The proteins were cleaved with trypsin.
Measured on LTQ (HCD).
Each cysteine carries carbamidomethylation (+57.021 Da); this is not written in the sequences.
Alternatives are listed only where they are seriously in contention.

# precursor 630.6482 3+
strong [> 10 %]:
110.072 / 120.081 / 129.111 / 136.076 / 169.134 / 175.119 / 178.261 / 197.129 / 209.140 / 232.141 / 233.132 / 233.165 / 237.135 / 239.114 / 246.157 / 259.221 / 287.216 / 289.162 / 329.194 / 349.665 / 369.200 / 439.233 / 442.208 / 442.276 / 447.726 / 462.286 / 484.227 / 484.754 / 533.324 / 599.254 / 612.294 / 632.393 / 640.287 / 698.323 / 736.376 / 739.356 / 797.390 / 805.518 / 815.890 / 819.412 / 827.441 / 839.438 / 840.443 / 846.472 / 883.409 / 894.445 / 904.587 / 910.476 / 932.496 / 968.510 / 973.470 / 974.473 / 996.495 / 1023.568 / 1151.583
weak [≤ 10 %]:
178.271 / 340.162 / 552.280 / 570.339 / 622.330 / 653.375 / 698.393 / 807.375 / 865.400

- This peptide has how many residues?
  Residue count: 17.

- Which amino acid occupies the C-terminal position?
  Residue: arginine (R).

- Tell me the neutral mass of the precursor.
  It comes to 1888.923 Da, via (m/z − 1.00728) × 3.

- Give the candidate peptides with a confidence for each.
  M[+15.9949]LQNHVSGLPVVDDHGR
Estimated confidence: very strong
Close rivals: none found

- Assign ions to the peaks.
  m/z 110.072: imm(H)
m/z 175.119: y_1
m/z 197.129: b_2-CH4SO
m/z 209.140: int HV-CO
m/z 232.141: y_2
m/z 233.132: a_2
m/z 237.135: int HV
m/z 349.665: y_6^2+
m/z 369.200: y_3
m/z 439.233: b_4-CH4SO
m/z 442.208: b_8^2+
m/z 447.726: y_8^2+
m/z 484.227: y_4
m/z 599.254: y_5
m/z 612.294: a_5
m/z 640.287: b_5
m/z 698.323: y_6
m/z 739.356: b_6
m/z 797.390: y_7
m/z 819.412: b_8-CH4SO
m/z 865.400: b_8-H2O
m/z 883.409: b_8
m/z 894.445: y_8
m/z 932.496: b_9-CH4SO
m/z 996.495: b_9
m/z 1151.583: y_11

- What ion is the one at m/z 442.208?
  mz=442.208; ion=b_8^2+; description=the first 8 residues (MLQNHVSG), charge 2+

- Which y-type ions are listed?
  y1, y2, y3, y4, y5, y6, y7, y8 and y11.

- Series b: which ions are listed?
  b5, b6, b8 and b9.

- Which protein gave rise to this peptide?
  Hypothetical conserved protein (RHE_PF00490, Q2JYF6), residues 27 to 43.